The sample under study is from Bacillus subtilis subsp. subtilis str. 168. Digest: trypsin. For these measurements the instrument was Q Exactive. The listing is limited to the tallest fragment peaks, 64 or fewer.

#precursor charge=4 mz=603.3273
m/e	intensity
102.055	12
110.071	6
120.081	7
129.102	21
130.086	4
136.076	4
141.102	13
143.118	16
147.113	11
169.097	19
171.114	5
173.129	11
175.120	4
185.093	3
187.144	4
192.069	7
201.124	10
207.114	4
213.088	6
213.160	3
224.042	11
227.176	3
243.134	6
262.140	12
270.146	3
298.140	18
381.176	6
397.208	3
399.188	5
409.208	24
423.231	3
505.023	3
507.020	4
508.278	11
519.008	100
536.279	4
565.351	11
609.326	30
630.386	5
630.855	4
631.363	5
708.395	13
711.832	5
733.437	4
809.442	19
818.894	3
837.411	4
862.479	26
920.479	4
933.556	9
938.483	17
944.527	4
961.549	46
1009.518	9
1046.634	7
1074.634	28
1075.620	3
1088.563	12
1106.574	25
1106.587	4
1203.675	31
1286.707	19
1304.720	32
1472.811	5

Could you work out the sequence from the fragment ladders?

Precursor neutral mass is 2409.280 Da (m/z 603.3273, charge state 4+).

The y ions, taken from the C-terminus, build up from water plus a proton (19.018):
y1 147.113: +128.095 = K
y2 262.140: +115.027 = D
y3 409.208: +147.068 = F
y4 508.278: +99.070 = V
y5 609.326: +101.048 = T
y6 708.395: +99.069 = V
y7 809.442: +101.047 = T
y8 938.483: +129.041 = E
y9 1009.518: +71.035 = A
y10 1106.574: +97.056 = P
End of the y ladder to MH+: 1303.71 = an unread stretch

The b ladder begins at 1.007 (a proton) and is read from the N-terminus:
b 565.351: +564.344 = an unread stretch
b 733.437: +168.086 = a gap, perhaps A + P
b 862.479: +129.042 = E
b 961.549: +99.070 = V
b 1074.634: +113.085 = L/I
b 1203.675: +129.041 = E
b 1304.720: +101.045 = T
b 1472.811: +168.091 = a gap, perhaps A + P

Result: [gap 564.344][gap 168.086]EVLETPAETVTVFDK, incomplete where a mass is shown. Read L as L or I.

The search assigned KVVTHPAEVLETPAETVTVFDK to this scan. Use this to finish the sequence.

KVVTH accounts for the 564.344 gap (calc. 564.338).
PA accounts for the 168.086 gap (calc. 168.090).
The whole peptide comes to 2409.279 Da, against 2409.280 measured.

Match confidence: 99%
Peak annotations: 961.549 = b9+ | 1304.720 = b12+ | 1203.675 = b11+ | 609.326 = y5+ | 1074.634 = b10+ | 862.479 = b8+ | 1106.574 = y10+ | 409.208 = y3+ | 129.102 = y1-H2O+ | 809.442 = y7+ | 169.097 = int. PA | 1286.707 = b12-H2O+ | 298.140 = int. PAE | 938.483 = y8+ | 141.102 = int. PA-CO | 708.395 = y6+ | 102.055 = E immonium | 1088.563 = y10-H2O+ | 262.140 = y2+ | 508.278 = y4+ | 147.113 = y1+ | 173.129 = int. VT-CO | 565.351 = b5+ | 201.124 = int. VT | 933.556 = a9+ | 1009.518 = y9+ | 120.081 = F immonium | 1046.634 = a10+ | 110.071 = H immonium | 243.134 = int. LE | 399.188 = int. ETPA | 1472.811 = b14+ | 130.086 = y1-NH3+ | 944.527 = b9-NH3+ | 733.437 = b7+ | 920.479 = y8-H2O+ | 213.160 = int. VL | 270.146 = int. TPA | 423.231 = b8-NH3++ | 397.208 = int. PAEV